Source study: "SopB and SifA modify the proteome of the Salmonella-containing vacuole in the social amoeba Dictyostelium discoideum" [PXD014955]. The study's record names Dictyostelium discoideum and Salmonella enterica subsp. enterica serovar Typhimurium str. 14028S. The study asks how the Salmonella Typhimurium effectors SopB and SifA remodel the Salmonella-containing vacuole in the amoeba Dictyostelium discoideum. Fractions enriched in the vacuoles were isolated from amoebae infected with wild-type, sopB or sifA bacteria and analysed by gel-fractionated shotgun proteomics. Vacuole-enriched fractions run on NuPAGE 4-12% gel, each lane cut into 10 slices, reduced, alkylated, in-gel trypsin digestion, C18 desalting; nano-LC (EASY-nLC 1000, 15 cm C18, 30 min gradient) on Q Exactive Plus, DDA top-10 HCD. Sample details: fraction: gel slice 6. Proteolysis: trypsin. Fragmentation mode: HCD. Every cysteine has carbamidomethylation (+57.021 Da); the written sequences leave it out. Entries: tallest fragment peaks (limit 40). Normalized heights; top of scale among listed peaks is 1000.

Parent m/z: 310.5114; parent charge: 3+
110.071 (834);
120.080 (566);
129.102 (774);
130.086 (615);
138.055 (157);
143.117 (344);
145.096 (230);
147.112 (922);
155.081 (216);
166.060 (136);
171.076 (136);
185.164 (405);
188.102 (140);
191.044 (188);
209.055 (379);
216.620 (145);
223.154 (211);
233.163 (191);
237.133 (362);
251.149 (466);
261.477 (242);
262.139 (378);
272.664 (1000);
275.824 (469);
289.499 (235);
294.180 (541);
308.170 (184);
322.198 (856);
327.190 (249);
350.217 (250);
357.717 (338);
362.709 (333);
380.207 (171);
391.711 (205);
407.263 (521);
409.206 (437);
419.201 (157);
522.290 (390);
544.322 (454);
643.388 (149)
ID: NTAVHLFK (confidence 0.99)
Elemental formula: C43H68N12O11 | Calculated mass: 928.5131 Da | Error: -0.7 ppm | Bond coverage: 6 of 7 | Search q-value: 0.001 | Precursor neutral mass: 928.512 Da
What each peak is: 110.07 imm H, 120.08 imm F, 129.10 y1-18, 130.09 y1-17, 147.11 y1, 188.10 a2, 223.15 HL-28 internal, 237.13 VH internal, 251.15 HL internal, 272.66 y4^2, 294.18 y2, 308.17 AVH internal, 322.20 y5^2, 350.22 VHL internal, 357.72 y6^2, 407.26 y3, 544.32 y4, 643.39 y5